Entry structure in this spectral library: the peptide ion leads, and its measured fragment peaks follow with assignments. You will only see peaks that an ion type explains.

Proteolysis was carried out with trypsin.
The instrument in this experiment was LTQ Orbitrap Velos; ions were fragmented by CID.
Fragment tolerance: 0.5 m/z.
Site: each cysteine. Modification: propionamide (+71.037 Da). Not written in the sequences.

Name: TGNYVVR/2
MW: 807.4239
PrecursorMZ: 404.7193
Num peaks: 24
131.10 19 a2
159.01 94 b2
175.11 100 y1
273.06 103 b3
274.19 161 y2
325.75 124 y5++
373.29 390 y3
374.37 54 y3 isotope
396.02 999 parent-H2O++
419.24 28 b4-NH3
436.21 150 b4
437.32 15 b4 isotope
535.29 71 b5
536.34 459 y4
537.35 93 y4 isotope
616.36 19 b6-H2O
617.34 41 b6-NH3
634.40 60 b6
635.36 16 b6 isotope
650.42 441 y5
651.41 96 y5 isotope
690.39 21 y6-NH3
707.43 89 y6
708.39 20 y6 isotope
Probability: 0.99

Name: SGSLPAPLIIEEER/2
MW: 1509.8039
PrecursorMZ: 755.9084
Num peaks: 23
232.08 19 b3
317.11 28 a4
327.16 78 b4-H2O
345.10 62 b4
495.14 44 b6-H2O
499.83 80 y8++
513.21 42 b6
562.23 51 y4
583.92 462 y10++
640.53 124 y11++
675.24 131 y5
676.22 13 y5 isotope
788.31 32 y6
818.36 20 b9-H2O
836.50 38 b9
931.55 14 b10-H2O
949.52 23 b10
998.54 307 y8
999.54 107 y8 isotope
1069.59 53 y9
1070.70 18 y9 isotope
1166.64 999 y10
1167.62 470 y10 isotope
Probability: 0.99

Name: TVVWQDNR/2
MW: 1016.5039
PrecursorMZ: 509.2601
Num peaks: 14
173.08 169 a2
201.08 219 b2
289.16 87 y2
300.13 131 b3
404.22 88 y3
409.24 500 y6++
486.35 107 b4
500.01 415 parent-H2O++
532.29 197 y4
718.37 727 y5
719.38 118 y5 isotope
729.30 96 b6
817.43 999 y6
818.44 155 y6 isotope
Probability: 0.99

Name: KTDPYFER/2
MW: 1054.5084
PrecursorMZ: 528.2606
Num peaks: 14
175.10 25 y1
230.14 29 b2
328.17 59 b3-NH3
345.17 292 b3
356.21 27 y5++
519.50 999 parent-H2O++
711.40 954 y5
712.40 281 y5 isotope
826.42 188 y6
827.36 82 y6 isotope
881.48 37 b7
909.56 43 y7-H2O
927.43 356 y7
928.41 156 y7 isotope
Probability: 0.98

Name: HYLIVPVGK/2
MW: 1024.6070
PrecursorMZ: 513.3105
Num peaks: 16
273.06 216 a2
301.07 499 b2
400.26 310 y4
414.21 105 b3
499.31 120 y5
504.38 524 parent-H2O++
527.31 87 b4
612.46 271 y6
626.34 206 b5
627.42 69 b5 isotope
725.48 999 y7
726.49 305 y7 isotope
822.47 94 b7
879.49 83 b8
888.58 347 y8
889.61 157 y8 isotope
Probability: 0.99